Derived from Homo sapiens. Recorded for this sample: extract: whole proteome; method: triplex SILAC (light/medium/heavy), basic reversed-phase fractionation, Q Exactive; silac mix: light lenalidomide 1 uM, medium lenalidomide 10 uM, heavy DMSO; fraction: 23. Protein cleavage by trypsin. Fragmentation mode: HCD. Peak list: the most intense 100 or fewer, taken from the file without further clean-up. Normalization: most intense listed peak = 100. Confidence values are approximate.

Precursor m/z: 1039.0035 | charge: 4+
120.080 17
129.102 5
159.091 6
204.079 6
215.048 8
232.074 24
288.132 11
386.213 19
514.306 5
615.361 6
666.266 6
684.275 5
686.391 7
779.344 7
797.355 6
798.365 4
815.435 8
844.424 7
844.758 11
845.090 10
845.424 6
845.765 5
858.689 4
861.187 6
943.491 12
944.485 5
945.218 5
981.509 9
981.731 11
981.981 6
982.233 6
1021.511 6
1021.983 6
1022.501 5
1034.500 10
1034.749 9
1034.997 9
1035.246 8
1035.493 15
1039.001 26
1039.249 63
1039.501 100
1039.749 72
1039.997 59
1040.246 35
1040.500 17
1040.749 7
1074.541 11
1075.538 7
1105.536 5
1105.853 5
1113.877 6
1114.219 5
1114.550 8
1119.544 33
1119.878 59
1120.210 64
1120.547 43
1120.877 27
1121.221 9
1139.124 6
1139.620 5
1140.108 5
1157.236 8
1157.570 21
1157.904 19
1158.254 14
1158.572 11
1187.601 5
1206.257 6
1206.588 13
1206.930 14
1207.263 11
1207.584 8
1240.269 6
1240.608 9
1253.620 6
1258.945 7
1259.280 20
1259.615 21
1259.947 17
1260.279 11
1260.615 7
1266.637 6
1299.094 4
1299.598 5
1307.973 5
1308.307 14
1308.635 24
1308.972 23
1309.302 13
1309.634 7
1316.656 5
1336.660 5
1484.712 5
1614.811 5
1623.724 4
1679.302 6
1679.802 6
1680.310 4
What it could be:
#1 AC[Carbamidomethyl]FGTFLPEEKLNDFRDEQIGQLQELMQEATKPNR [0.99]
Elemental formula: C180H282N50O59S2
Precursor mass error: -4.7 ppm
Source protein: Succinate dehydrogenase assembly factor 3, mitochondrial (SDHAF3, Q9NRP4)
Taxon: Homo sapiens
Observed mass: 4151.985 Da
Labelled peaks: 386.213 = y3 | 514.306 = y4 | 615.361 = y5 | 686.391 = y6 | 815.435 = y7 | 943.491 = y8 | 1074.541 = y9 | 1187.601 = y10 | 1316.656 = y11 | 844.424 = y21+++ | 1119.544 = y28+++ | 1157.236 = y29+++ | 1206.257 = y30+++ | 1258.945 = y32+++ | 1307.973 = y33+++ | 232.074 = b2 | 684.275 = b6 | 797.355 = b7 | 1105.536 = y19-H2O++ | 666.266 = b6-H2O | 779.344 = b7-H2O | 204.079 = a2 | 1034.500 = parent-H2O++++ | 1034.749 = parent-NH3++++ | 1039.001 = parent++++ | 120.080 = immonium F | 798.365 = b7 isotope | 844.758 = y21+++ isotope | 845.090 = y21+++ 2nd isotope | 845.424 = y21+++ 3rd isotope | 1034.997 = parent-NH3++++ isotope | 1035.246 = parent-NH3++++ 2nd isotope | 1035.493 = parent-NH3++++ 3rd isotope | 1039.249 = parent++++ isotope | 1039.501 = parent++++ 2nd isotope | 1039.749 = parent++++ 3rd isotope | 1075.538 = y9 isotope | 1119.878 = y28+++ isotope | 1120.210 = y28+++ 2nd isotope | 1120.547 = y28+++ 3rd isotope | 1157.570 = y29+++ isotope | 1157.904 = y29+++ 2nd isotope | 1206.588 = y30+++ isotope | 1206.930 = y30+++ 2nd isotope | 1207.263 = y30+++ 3rd isotope | 1259.280 = y32+++ isotope | 1259.615 = y32+++ 2nd isotope | 1259.947 = y32+++ 3rd isotope | 1308.307 = y33+++ isotope | 1308.635 = y33+++ 2nd isotope | 1308.972 = y33+++ 3rd isotope